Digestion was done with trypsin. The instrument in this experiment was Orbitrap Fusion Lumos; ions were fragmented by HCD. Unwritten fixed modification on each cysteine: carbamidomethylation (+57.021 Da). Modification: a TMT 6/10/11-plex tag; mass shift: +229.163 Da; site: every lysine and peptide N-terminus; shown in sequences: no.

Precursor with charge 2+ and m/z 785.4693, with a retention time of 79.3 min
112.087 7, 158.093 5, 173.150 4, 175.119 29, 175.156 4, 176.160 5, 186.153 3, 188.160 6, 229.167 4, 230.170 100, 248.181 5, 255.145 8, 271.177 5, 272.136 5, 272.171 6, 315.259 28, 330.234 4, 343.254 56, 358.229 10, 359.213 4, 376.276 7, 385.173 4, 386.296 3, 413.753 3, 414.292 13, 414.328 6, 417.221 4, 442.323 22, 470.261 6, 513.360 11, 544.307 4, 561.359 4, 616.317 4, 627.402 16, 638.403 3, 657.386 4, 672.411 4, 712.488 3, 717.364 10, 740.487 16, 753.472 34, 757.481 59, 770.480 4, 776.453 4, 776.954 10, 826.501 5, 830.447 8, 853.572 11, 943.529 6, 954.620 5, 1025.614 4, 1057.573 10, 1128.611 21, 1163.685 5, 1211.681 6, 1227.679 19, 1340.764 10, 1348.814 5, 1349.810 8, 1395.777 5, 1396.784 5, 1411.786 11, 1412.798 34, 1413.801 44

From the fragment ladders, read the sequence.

Precursor (2+) at m/z 785.4693: neutral mass 1568.924 Da.

y ladder, starting at 19.018 for water plus a proton, read from the C-terminus:
y1 175.119: +156.101 = R
y 417.221: +242.102 = a gap, perhaps N + Q
y 616.317: +199.096 = a gap, perhaps A + Q
y 717.364: +101.047 = T
y 830.447: +113.083 = L/I
y 943.529: +113.082 = L/I
y 1057.573: +114.044 = N
y 1128.611: +71.038 = A
y 1227.679: +99.068 = V
MH+ minus the last y ion: 342.25 = L/I with the terminal +229.16

b series, N-terminal end first, starting from the mass of a proton (1.007):
b1 343.254: +342.247 = L/I with the terminal +229.16
b2 442.323: +99.069 = V
b3 513.360: +71.037 = A
b4 627.402: +114.042 = N
b5 740.487: +113.085 = L/I
b6 853.572: +113.085 = L/I
b7 954.620: +101.048 = T

So far the sequence reads LVANLLT{199.096}{242.102}R, with masses in place of the unread parts. L stands for leucine or isoleucine, which have the same mass.

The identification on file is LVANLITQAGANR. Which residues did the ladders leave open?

QA accounts for the 199.096 gap (calc. 199.096).
GAN accounts for the 242.102 gap (calc. 242.102).
The peptide's calculated mass is 1568.920 Da.

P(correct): 0.99
Fragment annotation: y(1) (175.119) | y(4) (417.221) | y(6) (616.317) | y(7) (717.364) | y(8) (830.447) | y(9) (943.529) | y(10) (1057.573) | y(11) (1128.611) | y(12) (1227.679) | b(1) (343.254) | b(2) (442.323) | b(3) (513.360) | b(4) (627.402) | b(5) (740.487) | b(6) (853.572) | b(7) (954.620) | y(1)-NH3 (158.093) | y(2)-NH3 (272.136) | a(1) (315.259) | a(2) (414.328) | a(5) (712.488) | p-NH3++ (776.954) | immonium R-NH3 (112.087) | intact tag (230.170)